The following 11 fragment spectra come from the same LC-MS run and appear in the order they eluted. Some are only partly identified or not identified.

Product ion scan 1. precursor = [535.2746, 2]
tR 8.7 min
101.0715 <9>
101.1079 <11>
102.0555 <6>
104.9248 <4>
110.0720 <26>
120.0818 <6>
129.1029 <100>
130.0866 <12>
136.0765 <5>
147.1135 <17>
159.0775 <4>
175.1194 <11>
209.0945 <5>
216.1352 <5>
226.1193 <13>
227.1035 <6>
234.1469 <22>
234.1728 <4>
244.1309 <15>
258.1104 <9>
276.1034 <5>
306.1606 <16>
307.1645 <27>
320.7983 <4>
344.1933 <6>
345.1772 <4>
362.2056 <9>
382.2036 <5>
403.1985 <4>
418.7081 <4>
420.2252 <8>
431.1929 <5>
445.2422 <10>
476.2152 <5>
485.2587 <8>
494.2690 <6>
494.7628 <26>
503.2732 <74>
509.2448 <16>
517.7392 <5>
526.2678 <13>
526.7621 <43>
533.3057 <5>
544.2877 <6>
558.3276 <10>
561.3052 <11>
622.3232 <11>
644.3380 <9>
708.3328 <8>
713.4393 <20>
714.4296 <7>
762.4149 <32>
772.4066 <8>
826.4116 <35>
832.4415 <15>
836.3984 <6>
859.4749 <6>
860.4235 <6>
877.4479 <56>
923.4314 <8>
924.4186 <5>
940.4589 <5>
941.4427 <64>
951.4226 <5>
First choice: KDGFLM(+15.99)QSK
Match confidence: 99%
Peak labels:
147.11	y1 +K
234.15	y2 +S
362.21	y3 +Q
509.24	y4 +M(+15.99)
622.32	y5 +L
826.41	y7 +GF
941.44	y8 +D
244.13	b2 +KD
561.31	b5 +GFL
708.33	b6 +M(+15.99)
836.40	b7 +Q
418.71	b7++
923.43	b8 +S
129.10	y1-H2O
130.09	y1-NH3
344.19	y3-H2O
345.18	y3-NH3
445.24	y4-CH4SO
558.33	y5-CH4SO
762.41	y7-CH4SO
877.45	y8-CH4SO
924.42	y8-NH3
226.12	b2-H2O
227.10	b2-NH3
431.19	b4-NH3
644.34	b6-CH4SO
772.41	b7-CH4SO
101.11	a1
216.14	a2
503.27	parent-CH4SO++
526.27	parent-H2O++
526.76	parent-NH3++
101.07	immonium Q
120.08	immonium F

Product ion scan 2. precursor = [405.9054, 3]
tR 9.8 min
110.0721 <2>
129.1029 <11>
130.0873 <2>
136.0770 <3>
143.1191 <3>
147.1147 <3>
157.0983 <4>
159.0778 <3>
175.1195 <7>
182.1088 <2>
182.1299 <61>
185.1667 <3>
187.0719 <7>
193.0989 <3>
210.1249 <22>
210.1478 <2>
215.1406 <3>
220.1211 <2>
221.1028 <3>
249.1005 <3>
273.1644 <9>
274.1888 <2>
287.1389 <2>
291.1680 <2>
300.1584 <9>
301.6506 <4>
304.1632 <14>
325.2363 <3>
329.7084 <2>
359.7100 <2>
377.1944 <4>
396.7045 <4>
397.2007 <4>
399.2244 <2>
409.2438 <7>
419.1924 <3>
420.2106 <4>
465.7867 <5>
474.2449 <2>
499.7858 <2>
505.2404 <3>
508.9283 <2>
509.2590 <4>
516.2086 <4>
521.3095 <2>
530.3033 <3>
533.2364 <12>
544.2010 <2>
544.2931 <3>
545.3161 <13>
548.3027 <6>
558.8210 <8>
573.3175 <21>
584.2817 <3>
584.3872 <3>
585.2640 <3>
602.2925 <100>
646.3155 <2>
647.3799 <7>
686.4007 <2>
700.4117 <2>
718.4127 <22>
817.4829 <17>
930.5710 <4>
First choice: VGEIVAVKEGSK
Match confidence: 99%
Peak labels:
147.11	y1 +K
291.17	y3 +GS
420.21	y4 +E
548.30	y5 +K
647.38	y6 +V
718.41	y7 +A
359.71	y7++
817.48	y8 +V
409.24	y8++
930.57	y9 +I
465.79	y9++
530.30	y10++ +E
558.82	y11++ +G
157.10	b2 +VG
399.22	b4 +EI
130.09	y1-NH3
700.41	y7-H2O
521.31	y10-H2O++
129.10	a2
300.16	internal GEI
Probably mixed in: GYRPVINDER, charge 3, m/z 406.88; its peaks: y1 175.12, y2 304.16, b3 377.19, y3 419.19, b4 474.24, y4 533.24, b5 573.32, y5 646.32, b6 686.40

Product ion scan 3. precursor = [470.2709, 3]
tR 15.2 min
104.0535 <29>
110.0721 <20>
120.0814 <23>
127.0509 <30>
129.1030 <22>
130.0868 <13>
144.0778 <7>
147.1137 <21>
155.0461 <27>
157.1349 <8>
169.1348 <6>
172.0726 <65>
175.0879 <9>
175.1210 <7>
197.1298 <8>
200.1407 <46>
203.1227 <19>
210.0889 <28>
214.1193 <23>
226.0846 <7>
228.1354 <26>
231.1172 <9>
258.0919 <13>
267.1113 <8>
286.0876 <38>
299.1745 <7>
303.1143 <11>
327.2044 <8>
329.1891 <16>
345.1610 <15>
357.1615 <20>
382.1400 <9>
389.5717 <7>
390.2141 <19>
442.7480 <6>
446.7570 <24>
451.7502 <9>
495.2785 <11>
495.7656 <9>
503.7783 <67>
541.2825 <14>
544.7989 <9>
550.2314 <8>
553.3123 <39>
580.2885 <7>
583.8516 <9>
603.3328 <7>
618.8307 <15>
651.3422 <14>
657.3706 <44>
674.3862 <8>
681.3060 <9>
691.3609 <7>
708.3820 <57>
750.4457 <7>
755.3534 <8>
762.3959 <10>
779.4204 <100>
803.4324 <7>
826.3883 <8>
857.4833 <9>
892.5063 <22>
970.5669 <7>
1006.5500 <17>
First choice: QNPVLSIPERQK
Match confidence: 90%
Peak labels:
147.11	y1 +K
657.37	y5
329.19	y5++
857.48	y7 +SI
970.57	y8 +L
583.85	y10++ +PV
389.57	y10+++
129.10	y1-H2O
130.09	y1-NH3
226.08	b2-NH3
Probably mixed in: GNMVNLAGYRGQK, charge 3, m/z 469.91; its peaks: b2 172.07, b3 303.11, y6 708.38, y7 779.42, y8 892.51, y9 1006.55

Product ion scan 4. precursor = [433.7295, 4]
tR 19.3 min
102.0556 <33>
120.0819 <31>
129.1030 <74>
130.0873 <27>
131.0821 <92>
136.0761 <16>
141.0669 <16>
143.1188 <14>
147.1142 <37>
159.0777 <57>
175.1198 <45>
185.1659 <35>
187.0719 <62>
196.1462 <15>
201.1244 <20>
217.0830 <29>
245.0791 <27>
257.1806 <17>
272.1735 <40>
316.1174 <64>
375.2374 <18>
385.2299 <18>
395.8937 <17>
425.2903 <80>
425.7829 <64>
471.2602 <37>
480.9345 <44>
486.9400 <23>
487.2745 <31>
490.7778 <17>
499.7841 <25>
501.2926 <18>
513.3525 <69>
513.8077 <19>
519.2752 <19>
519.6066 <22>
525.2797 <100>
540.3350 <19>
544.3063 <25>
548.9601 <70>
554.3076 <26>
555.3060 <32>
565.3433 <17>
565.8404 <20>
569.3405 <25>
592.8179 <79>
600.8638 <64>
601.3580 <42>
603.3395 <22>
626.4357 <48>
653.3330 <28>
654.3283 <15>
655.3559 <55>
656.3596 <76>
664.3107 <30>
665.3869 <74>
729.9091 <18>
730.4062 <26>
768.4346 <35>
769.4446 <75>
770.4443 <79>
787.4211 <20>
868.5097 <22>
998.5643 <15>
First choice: SADEEAKRLEVEVTR
Match confidence: 99%
Peak labels:
175.12	y1 +R
375.24	y3 +VT
603.34	y5 +VE
501.29	y8++ +RLE
565.34	y9++ +K
600.86	y10++ +A
665.39	y11++ +E
729.91	y12++ +E
486.94	y12+++
787.42	y13++ +D
525.28	y13+++
548.96	y14+++ +A
159.08	b2 +SA
141.07	b2-H2O
131.08	a2
316.12	internal ADE
102.06	immonium E
487.27	y12+++ isotope
565.84	y9++ isotope
730.41	y12++ isotope

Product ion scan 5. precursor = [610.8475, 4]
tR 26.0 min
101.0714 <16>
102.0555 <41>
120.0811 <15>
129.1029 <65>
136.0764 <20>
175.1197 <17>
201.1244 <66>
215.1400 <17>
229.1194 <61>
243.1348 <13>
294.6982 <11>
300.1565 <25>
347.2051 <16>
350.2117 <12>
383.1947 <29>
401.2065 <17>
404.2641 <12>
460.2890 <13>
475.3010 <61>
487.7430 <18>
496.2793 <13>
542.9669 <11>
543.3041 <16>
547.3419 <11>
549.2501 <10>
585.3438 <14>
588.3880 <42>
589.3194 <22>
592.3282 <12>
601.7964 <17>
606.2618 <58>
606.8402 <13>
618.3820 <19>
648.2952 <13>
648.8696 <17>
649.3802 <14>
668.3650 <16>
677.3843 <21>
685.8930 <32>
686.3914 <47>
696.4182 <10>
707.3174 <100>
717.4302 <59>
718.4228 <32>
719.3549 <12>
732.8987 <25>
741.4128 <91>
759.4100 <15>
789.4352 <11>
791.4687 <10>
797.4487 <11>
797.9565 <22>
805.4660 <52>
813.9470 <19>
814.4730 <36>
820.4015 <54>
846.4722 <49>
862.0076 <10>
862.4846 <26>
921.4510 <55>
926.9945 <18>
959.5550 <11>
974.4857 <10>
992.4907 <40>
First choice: none found

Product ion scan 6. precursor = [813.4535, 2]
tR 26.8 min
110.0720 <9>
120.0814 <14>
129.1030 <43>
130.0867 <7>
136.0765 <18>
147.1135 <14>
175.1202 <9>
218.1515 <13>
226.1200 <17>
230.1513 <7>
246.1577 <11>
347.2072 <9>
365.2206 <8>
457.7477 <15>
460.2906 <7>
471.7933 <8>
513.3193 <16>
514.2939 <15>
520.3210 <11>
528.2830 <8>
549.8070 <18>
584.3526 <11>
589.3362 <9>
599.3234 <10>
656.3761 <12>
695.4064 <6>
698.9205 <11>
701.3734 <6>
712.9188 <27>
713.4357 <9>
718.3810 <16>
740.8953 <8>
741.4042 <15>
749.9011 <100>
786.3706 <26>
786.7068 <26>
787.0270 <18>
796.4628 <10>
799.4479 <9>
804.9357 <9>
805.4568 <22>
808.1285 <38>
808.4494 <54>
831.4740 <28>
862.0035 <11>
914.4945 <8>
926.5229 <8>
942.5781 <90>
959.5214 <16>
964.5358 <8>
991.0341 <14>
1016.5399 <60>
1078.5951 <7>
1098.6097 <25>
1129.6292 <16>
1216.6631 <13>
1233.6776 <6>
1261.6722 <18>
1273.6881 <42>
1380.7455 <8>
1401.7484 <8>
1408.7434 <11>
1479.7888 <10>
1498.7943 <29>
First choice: RLGQYPQAIAYFAK
Match confidence: 90%
Peak labels:
147.11	y1 +K
218.15	y2 +A
365.22	y3 +F
528.28	y4 +Y
599.32	y5 +A
914.49	b8
457.75	b8++
514.29	b9++ +I
1098.61	b10 +A
549.81	b10++
1261.67	b11 +Y
1408.74	b12 +F
1479.79	b13 +A
129.10	y1-H2O
130.09	y1-NH3
1233.68	a11
1380.75	a12
804.94	parent-NH3++
120.08	immonium F
136.08	immonium Y
Probably mixed in: KRLDSLTKPQGSLGQLEEIATR, charge 3, m/z 814.13; its peaks: y1 175.12, y3 347.21, y4 460.29, b4 513.32, y5 589.34, b6 713.44, y6 718.38, b8 942.58, y8 959.52, y9 1016.54, y10 1129.63, y11 1216.66, y12 1273.69, y13 1401.75, y14 1498.79

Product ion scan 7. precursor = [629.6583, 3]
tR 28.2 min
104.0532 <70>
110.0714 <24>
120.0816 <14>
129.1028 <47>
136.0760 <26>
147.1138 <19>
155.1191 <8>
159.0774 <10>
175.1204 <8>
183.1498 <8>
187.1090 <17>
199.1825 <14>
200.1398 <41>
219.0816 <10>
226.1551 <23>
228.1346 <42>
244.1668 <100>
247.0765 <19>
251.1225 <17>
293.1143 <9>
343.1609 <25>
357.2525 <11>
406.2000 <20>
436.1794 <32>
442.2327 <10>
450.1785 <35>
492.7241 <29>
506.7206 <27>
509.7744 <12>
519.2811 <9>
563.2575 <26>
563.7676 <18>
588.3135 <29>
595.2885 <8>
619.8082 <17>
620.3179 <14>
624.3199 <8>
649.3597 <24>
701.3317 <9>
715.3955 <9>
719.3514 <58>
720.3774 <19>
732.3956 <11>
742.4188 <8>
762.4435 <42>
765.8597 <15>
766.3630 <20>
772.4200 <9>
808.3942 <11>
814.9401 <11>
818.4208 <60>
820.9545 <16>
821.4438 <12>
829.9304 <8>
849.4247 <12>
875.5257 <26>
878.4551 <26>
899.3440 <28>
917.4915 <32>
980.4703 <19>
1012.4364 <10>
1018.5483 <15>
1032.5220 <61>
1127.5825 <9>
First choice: MDGTHYGHLLLYELPK
Match confidence: 99%
Peak labels:
147.11	y1 +K
244.17	y2 +P
357.25	y3 +L
649.36	y5 +YE
762.44	y6 +L
875.53	y7 +L
820.95	y14++
878.46	y15++ +D
247.08	b2 +MD
899.34	b8
450.18	b8++
1012.44	b9 +L
506.72	b9++
563.26	b10++ +L
619.81	b11++ +L
701.33	b12++ +Y
765.86	b13++ +E
129.10	y1-H2O
226.16	y2-H2O
219.08	a2
159.08	internal GT
293.11	internal YE
406.20	internal LYE
519.28	internal LLYE
104.05	immonium M
110.07	immonium H
136.08	immonium Y
766.36	b13++ isotope

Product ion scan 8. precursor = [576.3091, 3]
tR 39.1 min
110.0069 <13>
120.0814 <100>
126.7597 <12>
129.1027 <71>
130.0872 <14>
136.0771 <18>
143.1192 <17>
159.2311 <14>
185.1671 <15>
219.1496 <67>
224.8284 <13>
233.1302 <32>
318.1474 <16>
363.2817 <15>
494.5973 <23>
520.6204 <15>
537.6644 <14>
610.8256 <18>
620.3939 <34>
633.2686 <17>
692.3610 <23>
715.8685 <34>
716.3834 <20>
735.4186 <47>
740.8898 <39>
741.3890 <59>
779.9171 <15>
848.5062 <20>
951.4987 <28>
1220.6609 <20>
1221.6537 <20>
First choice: VFPYGEWIDFGRLK
Match confidence: 90%
Peak labels:
620.39	y5
735.42	y6 +D
848.51	y7 +I
1220.66	y10 +GEW
610.83	y10++
692.36	y11++ +Y
740.89	y12++ +P
129.10	y1-H2O
130.09	y1-NH3
219.15	a2
318.15	internal PYG
633.27	internal PYGEW
120.08	immonium F
136.08	immonium Y
741.39	y12++ isotope
1221.65	y10 isotope

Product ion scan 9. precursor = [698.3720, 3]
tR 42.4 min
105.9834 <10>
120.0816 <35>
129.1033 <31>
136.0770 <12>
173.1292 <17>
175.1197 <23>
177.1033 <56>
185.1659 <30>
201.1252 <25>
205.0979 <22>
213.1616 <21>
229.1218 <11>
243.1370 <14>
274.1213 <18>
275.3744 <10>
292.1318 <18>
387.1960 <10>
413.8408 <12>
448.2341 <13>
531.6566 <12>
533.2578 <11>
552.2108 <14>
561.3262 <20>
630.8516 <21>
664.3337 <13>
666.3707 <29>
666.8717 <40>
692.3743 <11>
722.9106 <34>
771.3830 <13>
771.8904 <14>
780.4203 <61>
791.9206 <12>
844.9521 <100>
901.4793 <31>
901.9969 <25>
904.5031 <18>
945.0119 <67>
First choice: GFSLEDIAEITGLSRETVR
Match confidence: 90%
Peak labels:
175.12	y1 +R
630.85	y11++
666.37	y12++ +A
722.91	y13++ +I
780.42	y14++ +D
844.95	y15++ +E
901.48	y16++ +L
945.01	y17++ +S
205.10	b2 +GF
292.13	b3 +S
274.12	b3-H2O
387.20	b4-H2O
177.10	a2
692.37	parent-H2O+++
173.13	internal SL-CO
201.13	internal SL
243.14	internal LE
120.08	immonium F
666.87	y12++ isotope

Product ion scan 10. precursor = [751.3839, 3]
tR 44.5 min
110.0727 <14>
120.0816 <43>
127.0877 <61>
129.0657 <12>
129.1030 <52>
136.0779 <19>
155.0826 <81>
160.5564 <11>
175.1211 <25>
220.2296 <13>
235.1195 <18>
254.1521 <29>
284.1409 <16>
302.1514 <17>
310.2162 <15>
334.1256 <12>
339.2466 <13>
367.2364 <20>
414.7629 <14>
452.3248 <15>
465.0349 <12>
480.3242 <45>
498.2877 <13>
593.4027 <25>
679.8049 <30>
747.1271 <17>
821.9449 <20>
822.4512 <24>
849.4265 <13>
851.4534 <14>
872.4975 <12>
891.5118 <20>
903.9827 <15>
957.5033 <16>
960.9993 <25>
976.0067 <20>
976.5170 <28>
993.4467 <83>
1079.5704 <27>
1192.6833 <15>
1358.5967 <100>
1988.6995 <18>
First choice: GPFPGVILIPHMPGWDEFSR
Match confidence: 90%
Peak labels:
175.12	y1 +R
993.45	y8
1358.60	y11 +PHM
679.80	y11++
849.43	y14++ +ILI
976.01	y17++ +PGV
155.08	b2 +GP
302.15	b3 +F
284.14	b3-H2O
127.09	a2
235.12	internal PH
254.15	internal PGV
367.24	internal PGVI
480.32	internal PGVIL
593.40	internal PGVILI
110.07	immonium H
120.08	immonium F
976.52	y17++ isotope

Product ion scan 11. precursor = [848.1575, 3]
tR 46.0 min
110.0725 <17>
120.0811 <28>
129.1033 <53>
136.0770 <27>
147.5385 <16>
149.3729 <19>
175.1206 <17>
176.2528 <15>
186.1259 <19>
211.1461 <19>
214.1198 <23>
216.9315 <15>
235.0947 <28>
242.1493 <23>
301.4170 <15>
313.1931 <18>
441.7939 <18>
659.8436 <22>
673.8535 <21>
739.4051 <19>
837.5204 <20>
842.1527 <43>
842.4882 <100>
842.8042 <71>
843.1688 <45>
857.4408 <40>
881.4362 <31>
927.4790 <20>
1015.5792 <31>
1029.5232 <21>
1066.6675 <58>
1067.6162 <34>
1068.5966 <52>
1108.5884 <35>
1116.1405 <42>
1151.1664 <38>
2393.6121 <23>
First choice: QLAAELDELRSHLPSPLISALLR
Match confidence: 90%
Peak labels:
175.12	y1 +R
441.79	y8++
1066.67	y10 +PS
1015.58	y18++
1151.17	y21++ +AAE
242.15	b2 +QL
313.19	b3 +A
673.85	b12-NH3++
927.48	b17-NH3++
842.15	parent-H2O+++
842.49	parent-NH3+++
110.07	immonium H

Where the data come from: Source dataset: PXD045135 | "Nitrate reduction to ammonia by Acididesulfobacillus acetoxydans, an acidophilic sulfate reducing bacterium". Taxonomy: Acididesulfobacillus acetoxydans. Sample conditions: strain: DSM 29876; material: cells; medium: anoxic basal medium with glycerol and yeast extract; time: mid-exponential phase; treatment: nitrate as electron acceptor (20 mM nitrate). Proteins were digested with trypsin. MS2 spectra: HCD, acquired on Orbitrap Exploris 480.